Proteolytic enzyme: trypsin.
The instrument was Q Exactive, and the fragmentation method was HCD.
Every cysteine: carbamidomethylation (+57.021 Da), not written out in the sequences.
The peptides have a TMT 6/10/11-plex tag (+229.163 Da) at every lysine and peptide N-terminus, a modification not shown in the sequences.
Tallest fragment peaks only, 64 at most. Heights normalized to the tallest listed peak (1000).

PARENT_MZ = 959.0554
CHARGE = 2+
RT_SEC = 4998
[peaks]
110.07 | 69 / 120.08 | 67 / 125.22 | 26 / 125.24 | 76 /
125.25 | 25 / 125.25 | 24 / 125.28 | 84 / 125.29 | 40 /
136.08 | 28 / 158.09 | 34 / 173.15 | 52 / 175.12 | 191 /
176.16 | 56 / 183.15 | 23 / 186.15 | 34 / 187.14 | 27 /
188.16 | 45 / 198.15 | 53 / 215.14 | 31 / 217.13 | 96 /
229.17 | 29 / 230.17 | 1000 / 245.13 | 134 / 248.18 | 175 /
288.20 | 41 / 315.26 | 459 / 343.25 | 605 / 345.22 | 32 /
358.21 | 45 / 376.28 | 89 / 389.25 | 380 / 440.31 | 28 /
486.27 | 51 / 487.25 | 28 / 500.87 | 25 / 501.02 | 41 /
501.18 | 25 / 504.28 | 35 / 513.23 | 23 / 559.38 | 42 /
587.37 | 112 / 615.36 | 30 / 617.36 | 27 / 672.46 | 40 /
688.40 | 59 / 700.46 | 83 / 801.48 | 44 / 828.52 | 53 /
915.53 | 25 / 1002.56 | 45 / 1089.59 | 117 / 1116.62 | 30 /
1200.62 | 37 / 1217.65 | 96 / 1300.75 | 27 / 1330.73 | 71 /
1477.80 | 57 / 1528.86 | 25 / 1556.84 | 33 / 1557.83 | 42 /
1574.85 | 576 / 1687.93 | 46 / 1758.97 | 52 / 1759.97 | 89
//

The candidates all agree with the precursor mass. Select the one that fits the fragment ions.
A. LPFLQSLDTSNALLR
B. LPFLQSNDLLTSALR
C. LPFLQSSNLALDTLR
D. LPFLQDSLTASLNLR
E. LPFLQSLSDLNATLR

C.

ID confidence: 99%
Explained peaks:
175.12 → y_1 +R
288.20 → y_2 +L
389.25 → y_3 +T
504.28 → y_4 +D
617.36 → y_5 +L
688.40 → y_6 +A
801.48 → y_7 +L
915.53 → y_8 +N
1002.56 → y_9 +S
1089.59 → y_10 +S
1217.65 → y_11 +Q
1330.73 → y_12 +L
1477.80 → y_13 +F
1574.85 → y_14 +P
343.25 → b_1 +L
440.31 → b_2 +P
587.37 → b_3 +F
700.46 → b_4 +L
828.52 → b_5 +Q
1116.62 → b_8 +SSN
1300.75 → b_10 +LA
1528.86 → b_12 +LD
158.09 → y_1-NH3
486.27 → y_4-H2O
487.25 → y_4-NH3
1200.62 → y_11-NH3
1556.84 → y_14-H2O
1557.83 → y_14-NH3
315.26 → a_1
559.38 → a_3
672.46 → a_4
187.14 → internal TL-CO
215.14 → internal TL
217.13 → internal PF-CO
245.13 → internal PF
358.21 → internal PFL
120.08 → imm(F)
230.17 → cleaved tag